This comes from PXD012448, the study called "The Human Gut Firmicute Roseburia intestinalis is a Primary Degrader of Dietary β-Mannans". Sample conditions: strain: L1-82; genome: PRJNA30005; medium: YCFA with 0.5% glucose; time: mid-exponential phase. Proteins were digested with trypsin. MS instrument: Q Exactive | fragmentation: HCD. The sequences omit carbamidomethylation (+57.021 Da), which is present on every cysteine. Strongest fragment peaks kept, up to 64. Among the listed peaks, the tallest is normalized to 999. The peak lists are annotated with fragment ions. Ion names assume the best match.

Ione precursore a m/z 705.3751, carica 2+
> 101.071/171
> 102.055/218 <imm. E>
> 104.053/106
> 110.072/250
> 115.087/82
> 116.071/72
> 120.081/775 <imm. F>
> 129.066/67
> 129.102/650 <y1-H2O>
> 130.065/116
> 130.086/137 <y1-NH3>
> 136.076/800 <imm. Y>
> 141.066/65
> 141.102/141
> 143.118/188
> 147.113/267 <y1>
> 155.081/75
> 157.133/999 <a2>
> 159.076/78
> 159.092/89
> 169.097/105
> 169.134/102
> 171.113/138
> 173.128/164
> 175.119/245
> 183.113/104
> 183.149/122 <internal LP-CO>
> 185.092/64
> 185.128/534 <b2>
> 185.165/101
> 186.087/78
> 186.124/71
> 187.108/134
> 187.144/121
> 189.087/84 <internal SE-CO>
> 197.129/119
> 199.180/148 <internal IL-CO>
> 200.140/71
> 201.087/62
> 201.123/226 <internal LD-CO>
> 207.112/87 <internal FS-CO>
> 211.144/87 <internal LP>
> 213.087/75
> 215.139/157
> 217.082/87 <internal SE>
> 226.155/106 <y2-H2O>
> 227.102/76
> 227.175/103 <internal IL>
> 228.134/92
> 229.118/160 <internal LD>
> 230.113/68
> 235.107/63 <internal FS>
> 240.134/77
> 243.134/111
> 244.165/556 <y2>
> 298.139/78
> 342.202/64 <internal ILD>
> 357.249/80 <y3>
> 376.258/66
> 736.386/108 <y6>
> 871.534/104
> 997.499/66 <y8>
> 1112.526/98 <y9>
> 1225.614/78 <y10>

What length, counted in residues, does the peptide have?
Number of residues: 12.

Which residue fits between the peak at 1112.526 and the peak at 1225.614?
The gap is 113.088, which matches leucine or isoleucine (L/I), residue mass 113.084.

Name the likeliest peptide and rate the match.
{"AILDNFSEYLPK": "99%"}

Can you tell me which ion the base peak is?
Ion a2 is the peak at m/z 157.133: the first 2 residues (AI), charge 1+, minus CO.

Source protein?
Class II glutamine amidotransferase (ROSINTL182_08981, C7GGB3), residues 1481 to 1492 (other genes whose proteins hold it: 1).